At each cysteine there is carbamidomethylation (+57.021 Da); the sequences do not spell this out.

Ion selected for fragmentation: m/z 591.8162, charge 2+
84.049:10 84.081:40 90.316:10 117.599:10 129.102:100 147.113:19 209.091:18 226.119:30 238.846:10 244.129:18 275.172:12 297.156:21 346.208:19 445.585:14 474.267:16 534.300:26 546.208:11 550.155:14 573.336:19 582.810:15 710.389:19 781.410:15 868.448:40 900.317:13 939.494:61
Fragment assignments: 147.113: y1 +K; 275.172: y3 +GA; 346.208: y4 +A; 474.267: y5 +Q; 573.336: y6 +V; 710.389: y7 +H; 939.494: y10 +ASA; 534.300: y11^2 +K; 244.129: b2 +DK; 129.102: y1-H2O; 226.119: b2-H2O; 297.156: b3-H2O; 582.810: parent-H2O^2; 84.081: immonium K-NH3
Likeliest peptide: DKASAHVQAGAK (confidence 99%)
Mods: none
Formula: C49H83N17O17
Monoisotopic mass: 1181.6153 Da
Matched intensity: 72%
Taxon: Anaerostipes caccae
Precursor neutral mass: 1181.618 Da

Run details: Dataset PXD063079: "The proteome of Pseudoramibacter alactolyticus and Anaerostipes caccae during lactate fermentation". Organisms in this study: Anaerostipes caccae and Pseudoramibacter alactolyticus. Sample details: material: cells; time: mid-exponential phase. Enzyme used for proteolysis: trypsin. The instrument was Q Exactive, and the fragmentation method was HCD.